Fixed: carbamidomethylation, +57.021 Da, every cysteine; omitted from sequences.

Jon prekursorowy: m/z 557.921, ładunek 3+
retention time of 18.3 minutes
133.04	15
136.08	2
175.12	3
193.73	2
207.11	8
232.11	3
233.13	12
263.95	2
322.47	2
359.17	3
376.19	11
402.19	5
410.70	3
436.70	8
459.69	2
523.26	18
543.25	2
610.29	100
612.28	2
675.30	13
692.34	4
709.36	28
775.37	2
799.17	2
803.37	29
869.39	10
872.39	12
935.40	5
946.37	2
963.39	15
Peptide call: [Delta:H(2)C(2)]-SFREEQCVSFNSR [85%]
PTMs: an acetaldehyde adduct on the N-terminus
Matched intensity: 85%
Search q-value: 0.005
Protein: ADAMTS-like protein 2 (Adamtsl2, Q7TSK7)
Species: Mus musculus
Neutral mass: 1670.741 Da
Peak identities:
- 610.29: y5+
- 803.37: b6+
- 709.36: y6+
- 523.26: y4+
- 963.39: b7+
- 133.04: imm. C(cam)
- 675.30: b5+
- 233.13: a2+
- 376.19: y3+
- 869.39: y7+
- 935.40: a7+
- 402.19: b6++
- 692.34: y6-NH3+
- 175.12: y1+
- 359.17: y3-NH3+
- 946.37: b7-NH3+
- 775.37: a6+
- 543.25: internal REEQ

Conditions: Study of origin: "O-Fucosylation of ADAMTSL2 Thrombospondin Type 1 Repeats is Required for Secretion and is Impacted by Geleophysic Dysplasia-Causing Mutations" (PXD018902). Biological source: Mus musculus. Conditions of this sample: strain: HEK293T (expression host); material: purified recombinant ADAMTSL2-Myc-6xHis protein. Proteolytic enzyme: trypsin. Which instrument and fragmentation? Q Exactive and HCD.